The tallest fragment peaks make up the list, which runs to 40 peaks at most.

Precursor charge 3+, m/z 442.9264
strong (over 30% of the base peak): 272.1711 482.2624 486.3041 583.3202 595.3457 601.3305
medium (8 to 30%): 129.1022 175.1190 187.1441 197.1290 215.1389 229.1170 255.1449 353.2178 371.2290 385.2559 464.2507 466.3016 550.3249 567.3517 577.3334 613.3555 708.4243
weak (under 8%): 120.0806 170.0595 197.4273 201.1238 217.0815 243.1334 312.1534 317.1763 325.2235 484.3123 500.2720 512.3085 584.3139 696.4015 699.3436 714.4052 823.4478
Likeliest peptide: EIKELLDTLPR (confidence 99%)
Modified residues: none
Intensity explained: 78%
Bond coverage: 9 of 10
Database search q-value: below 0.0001
From protein: N-acetyltransferase domain-containing protein (SMACR_01258, A0A8S8ZUM6)
Taxon: Sordaria macrospora
Observed mass: 1325.757 Da
Residues the ladder does not order: E1-I2
Peak identities: 175.1190 y1 | 272.1711 y2 | 385.2559 y3 | 486.3041 y4 | 601.3305 y5 | 243.1334 b2 | 371.2290 b3 | 500.2720 b4 | 613.3555 b5 | 255.1449 y2-NH3 | 583.3202 y5-H2O | 696.4015 y6-H2O | 353.2178 b3-H2O | 482.2624 b4-H2O | 595.3457 b5-H2O | 708.4243 b6-H2O | 215.1389 a2 | 201.1238 LD-CO internal | 217.0815 DT internal | 229.1170 LD internal | 484.3123 IKEL internal

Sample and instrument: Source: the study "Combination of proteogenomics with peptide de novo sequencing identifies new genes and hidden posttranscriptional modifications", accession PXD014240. Species of origin: Sordaria macrospora. Experimental condition: strain: R19027 (wild type); genotype: wild type; genome: PRJNA391581; material: mycelium; time: 7 days; medium: BMM liquid medium; method: trypsin digestion, pH 8. Digested with trypsin.